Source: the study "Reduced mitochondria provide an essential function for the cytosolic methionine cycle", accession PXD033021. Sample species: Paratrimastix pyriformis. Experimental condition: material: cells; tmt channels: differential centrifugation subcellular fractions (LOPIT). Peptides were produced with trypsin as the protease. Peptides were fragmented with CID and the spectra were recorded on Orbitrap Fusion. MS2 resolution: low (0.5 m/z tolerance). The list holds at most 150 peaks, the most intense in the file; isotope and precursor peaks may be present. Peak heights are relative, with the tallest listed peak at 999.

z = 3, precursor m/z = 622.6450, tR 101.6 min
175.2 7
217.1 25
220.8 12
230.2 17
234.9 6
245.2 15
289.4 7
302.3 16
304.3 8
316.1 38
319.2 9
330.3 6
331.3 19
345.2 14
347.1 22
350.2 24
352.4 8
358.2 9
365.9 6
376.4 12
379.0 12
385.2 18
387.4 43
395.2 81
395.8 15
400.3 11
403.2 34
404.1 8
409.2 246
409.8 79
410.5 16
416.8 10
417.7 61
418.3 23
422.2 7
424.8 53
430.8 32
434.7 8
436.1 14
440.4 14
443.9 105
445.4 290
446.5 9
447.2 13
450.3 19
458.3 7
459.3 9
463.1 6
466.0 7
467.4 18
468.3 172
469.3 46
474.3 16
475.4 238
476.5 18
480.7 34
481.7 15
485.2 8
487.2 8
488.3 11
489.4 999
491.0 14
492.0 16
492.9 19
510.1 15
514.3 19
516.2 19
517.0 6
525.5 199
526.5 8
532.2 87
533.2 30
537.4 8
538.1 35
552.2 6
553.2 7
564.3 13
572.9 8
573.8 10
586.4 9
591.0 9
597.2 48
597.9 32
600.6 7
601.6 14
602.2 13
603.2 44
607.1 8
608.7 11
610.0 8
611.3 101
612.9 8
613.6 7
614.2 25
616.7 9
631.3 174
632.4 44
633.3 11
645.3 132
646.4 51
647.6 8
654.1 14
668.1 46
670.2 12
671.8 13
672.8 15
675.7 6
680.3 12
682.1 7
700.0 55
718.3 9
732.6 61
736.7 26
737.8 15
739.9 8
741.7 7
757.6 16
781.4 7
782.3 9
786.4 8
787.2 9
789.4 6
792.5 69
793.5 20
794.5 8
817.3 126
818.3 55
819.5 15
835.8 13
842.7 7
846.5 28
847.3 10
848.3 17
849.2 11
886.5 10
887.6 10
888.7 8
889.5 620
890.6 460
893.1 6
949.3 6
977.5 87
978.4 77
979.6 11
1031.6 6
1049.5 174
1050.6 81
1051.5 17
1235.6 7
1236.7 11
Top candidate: (tmt)-THYWC(cam)PFLEVER, probability 0.99
PTMs: a TMT 6/10/11-plex tag on the N-terminus and carbamidomethylation on C5; Chemical formula: C84[13C]4H125N20[15N]O22S; Calculated mass: 1864.9133 Da; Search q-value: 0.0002; Species: Paratrimastix pyriformis; Order not shown by the fragments: T1-H2, V10-E11
Explained peaks:
b5++: 489.4
y7: 889.5
y7++: 445.4
b4++: 409.2
y8++: 525.5
b3: 631.3
y8: 1049.5
b2: 468.3
y5: 645.3
b4: 817.3
b7++: 611.3
y4: 532.2
b5: 977.5
y8 iso1: 1050.6
y6: 792.5
b9++: 732.6
b4 iso1: 818.3
y10++: 700.0
y5 iso1: 646.4
b8++: 668.1
b2 iso1: 469.3
b3 iso1: 632.4
b3++: 316.1
y3: 403.2
y4 iso1: 533.2
b11++: 846.5
y6 iso1: 793.5
y3 iso1: 404.1